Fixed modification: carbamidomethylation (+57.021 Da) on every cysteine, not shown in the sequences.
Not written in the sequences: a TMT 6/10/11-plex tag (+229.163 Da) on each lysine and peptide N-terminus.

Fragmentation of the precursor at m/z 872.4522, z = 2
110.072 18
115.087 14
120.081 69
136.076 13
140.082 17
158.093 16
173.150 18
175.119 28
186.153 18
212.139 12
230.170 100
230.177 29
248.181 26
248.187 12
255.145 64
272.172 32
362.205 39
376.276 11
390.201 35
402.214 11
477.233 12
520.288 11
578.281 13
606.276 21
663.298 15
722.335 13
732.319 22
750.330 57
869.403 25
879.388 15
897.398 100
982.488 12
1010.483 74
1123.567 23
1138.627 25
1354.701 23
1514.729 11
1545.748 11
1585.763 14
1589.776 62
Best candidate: CSEGSFLLTTFPR
Match confidence: near certain, 99%
Modifications: only the fixed ones | Formula: C75[13C]4H123N18[15N]O23S | Matched intensity: 75% | Backbone bonds with an ion: 11 of 12 | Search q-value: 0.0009 | Protein: Non-POU domain-containing octamer-binding protein (NONO, Q15233) | Protein's organism: Homo sapiens | Measured neutral mass: 1742.890 Da
Fragment assignments: cleaved tag = 230.170, b6 = 897.398, b7 = 1010.483, Imm-F = 120.081, y2-NH3 = 255.145, b5 = 750.330, a1 = 362.205, b1 = 390.201, y2 = 272.172, y1 = 175.119, a6 = 869.403, y10 = 1138.627, y12 = 1354.701, b8 = 1123.567, b5-H2O = 732.319, b3 = 606.276, y1-NH3 = 158.093, b6-H2O = 879.388, b4 = 663.298, a3 = 578.281, a5 = 722.335, b2 = 477.233, a7 = 982.488, y3-NH3 = 402.214, y4 = 520.288

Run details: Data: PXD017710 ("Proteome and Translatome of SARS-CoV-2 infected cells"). Source species: Homo sapiens. Sample conditions: run type: fraction series; material: cells; fraction: 6. Enzymatic digestion was performed using trypsin. Fragmentation was carried out by HCD, with Q Exactive HF as the instrument.